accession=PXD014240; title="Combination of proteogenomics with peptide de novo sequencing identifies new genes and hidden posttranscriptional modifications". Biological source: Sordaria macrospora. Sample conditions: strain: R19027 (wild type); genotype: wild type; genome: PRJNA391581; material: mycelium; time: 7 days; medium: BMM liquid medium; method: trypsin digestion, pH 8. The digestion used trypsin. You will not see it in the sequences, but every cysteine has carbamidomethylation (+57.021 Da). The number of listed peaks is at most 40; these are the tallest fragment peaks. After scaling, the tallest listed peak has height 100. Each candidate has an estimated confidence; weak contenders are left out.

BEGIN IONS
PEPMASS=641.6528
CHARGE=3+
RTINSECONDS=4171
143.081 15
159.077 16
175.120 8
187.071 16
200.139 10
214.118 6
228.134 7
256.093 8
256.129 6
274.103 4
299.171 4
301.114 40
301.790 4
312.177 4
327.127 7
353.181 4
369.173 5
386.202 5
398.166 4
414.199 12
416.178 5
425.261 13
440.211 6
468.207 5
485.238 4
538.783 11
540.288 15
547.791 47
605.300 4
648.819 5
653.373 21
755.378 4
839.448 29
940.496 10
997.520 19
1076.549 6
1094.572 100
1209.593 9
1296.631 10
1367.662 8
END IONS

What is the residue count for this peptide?
18 amino acid residues.

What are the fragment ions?
y1 at 175.120 | y2 at 312.177 | y3 at 425.261 | y4 at 540.288 | y5 at 653.373 | y6 at 839.448 | y7 at 940.496 | y8 at 997.520 | y9 at 1094.572 | y9^2 at 547.791 | y10 at 1209.593 | y10^2 at 605.300 | y11 at 1296.631 | y11^2 at 648.819 | y12 at 1367.662 | y14^2 at 755.378 | b2 at 187.071 | b3 at 301.114 | b4 at 414.199 | b5 at 485.238 | y9-H2O at 1076.549 | y9-H2O^2 at 538.783 | b5-NH3 at 468.207 | a2 at 159.077 | a4 at 386.202 | int. AA at 143.081 | int. NL-CO at 200.139 | int. AAA at 214.118 | int. NL at 228.134 | int. ASD-H2O at 256.093 | int. PGT at 256.129 | int. ASD at 274.103 | int. ANL at 299.171

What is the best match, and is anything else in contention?
DANLAAASDPGTWLDLHR
Certainty: 0.99

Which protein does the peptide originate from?
PX domain-containing protein (SMACR_06654, A0A8S8ZP50), residues 151 to 168.

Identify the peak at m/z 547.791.
The peak at m/z 547.791 is the ion y9^2, which here means the last 9 residues (PGTWLDLHR), charge 2+.

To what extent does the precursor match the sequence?
Theoretical m/z = 641.6500, thus error = +4.3 ppm.